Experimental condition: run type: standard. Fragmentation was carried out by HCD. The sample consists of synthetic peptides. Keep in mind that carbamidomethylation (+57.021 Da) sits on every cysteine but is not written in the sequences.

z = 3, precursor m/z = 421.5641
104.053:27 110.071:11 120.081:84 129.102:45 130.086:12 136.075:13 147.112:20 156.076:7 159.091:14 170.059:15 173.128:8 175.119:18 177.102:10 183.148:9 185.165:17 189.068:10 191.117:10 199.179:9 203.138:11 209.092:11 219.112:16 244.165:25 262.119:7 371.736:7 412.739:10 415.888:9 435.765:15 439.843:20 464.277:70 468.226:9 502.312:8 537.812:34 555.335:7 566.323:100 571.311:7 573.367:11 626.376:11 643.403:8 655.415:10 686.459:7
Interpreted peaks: 104.053 is immonium M | 120.081 is immonium F | 175.119 is y1 | 189.068 is b2 | 262.119 is internal-GFG | 371.736 is y7^2 | 415.888 is precursor-17^3 | 435.765 is y9^2 | 464.277 is y10^2 | 537.812 is y11^2 | 555.335 is y5-17 | 566.323 is y12^2 | 626.376 is y6-17 | 643.403 is y6
Best match: MGFGGAVAALRGR [near certain, 99%]
Modified residues: none
Molecular formula: C54H91N19O14S
Calculated monoisotopic mass: 1261.6714 Da
Explained intensity: 54%
Neutral mass: 1261.670 Da
Order not shown by the fragments: G5-A6, A8-G12